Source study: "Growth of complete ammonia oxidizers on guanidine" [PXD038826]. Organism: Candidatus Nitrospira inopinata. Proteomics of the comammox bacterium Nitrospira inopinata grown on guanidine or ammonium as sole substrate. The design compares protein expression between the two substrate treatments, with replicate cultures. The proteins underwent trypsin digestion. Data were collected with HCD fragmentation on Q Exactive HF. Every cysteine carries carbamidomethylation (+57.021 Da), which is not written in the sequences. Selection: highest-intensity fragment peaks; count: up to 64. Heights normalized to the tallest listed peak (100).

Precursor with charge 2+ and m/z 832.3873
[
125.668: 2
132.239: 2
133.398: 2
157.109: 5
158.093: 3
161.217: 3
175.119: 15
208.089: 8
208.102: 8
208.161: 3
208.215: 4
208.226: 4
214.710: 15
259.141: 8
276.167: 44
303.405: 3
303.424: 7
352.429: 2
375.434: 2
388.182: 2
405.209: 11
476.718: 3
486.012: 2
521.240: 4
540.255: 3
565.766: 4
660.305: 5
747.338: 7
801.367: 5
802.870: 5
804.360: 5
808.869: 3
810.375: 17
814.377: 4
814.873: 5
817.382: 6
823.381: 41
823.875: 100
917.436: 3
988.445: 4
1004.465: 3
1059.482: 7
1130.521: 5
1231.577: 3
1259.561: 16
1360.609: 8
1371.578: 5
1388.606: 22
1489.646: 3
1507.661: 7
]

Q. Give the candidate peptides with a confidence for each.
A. RGSGGSGTSGPSAAEETR (confidence 0.99)

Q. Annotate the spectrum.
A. 157.11 y(1)-H2O, 158.09 y(1)-NH3, 175.12 y(1), 259.14 y(2)-NH3, 276.17 y(2), 388.18 y(3)-NH3, 405.21 y(3), 521.24 b(13)-H2O(2+), 565.77 b(14)(2+), 660.31 b(8), 747.34 b(9), 804.36 b(10), 823.38 parent-H2O(2+), 823.88 parent-NH3(2+), 917.44 y(9), 988.45 b(12), 1004.47 y(10), 1059.48 b(13), 1130.52 b(14), 1259.56 b(15), 1360.61 a(16), 1371.58 b(16)-NH3, 1388.61 b(16), 1489.65 b(17), 1507.66 y(17)